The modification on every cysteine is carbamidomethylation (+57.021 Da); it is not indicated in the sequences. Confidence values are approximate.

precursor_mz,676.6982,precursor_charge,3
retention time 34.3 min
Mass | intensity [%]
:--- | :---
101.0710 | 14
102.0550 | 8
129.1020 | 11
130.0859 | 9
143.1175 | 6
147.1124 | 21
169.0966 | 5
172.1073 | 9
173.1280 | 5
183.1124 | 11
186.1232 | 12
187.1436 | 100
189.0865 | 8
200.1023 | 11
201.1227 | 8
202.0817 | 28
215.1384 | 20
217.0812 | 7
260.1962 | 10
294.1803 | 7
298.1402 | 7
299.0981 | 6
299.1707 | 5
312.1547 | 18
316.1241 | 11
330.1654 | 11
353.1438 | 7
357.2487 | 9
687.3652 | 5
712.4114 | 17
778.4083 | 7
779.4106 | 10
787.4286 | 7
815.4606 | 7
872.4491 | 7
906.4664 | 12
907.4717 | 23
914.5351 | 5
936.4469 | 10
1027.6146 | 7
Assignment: TISTSDPAEVLVKN[Deamidated]SQPIK
Match confidence: 0.65
Alternative assignments: TISTSDPAEVLVKNSQ[Deamidated]PIK 0.35
The peaks do not settle the modification site.
From protein: Protein LYRIC (MTDH, Q86UE4)
Ions assigned (best match): 101.0710 [immonium Q], 102.0550 [immonium E], 129.1020 [y1-H2O+], 130.0859 [y1-NH3+], 147.1124 [y1+], 169.0966 [PA internal], 173.1280 [IS-CO internal], 183.1124 [IS-H2O internal], 187.1436 [a2+], 189.0865 [ST internal], 201.1227 [IS internal], 215.1384 [b2+], 260.1962 [y2+], 298.1402 [PAE internal], 357.2487 [y3+], 687.3652 [y6+], 712.4114 [y13++], 815.4606 [y7+], 907.4717 [y17++], 914.5351 [y8+], 1027.6146 [y9+]

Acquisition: Taxon: Homo sapiens. Sample conditions: run type: fraction series; strain: HCCLM3; material: cells; health: hepatocellular carcinoma; method: Q Exactive, data-dependent LC-MS/MS. Fragmentation by HCD.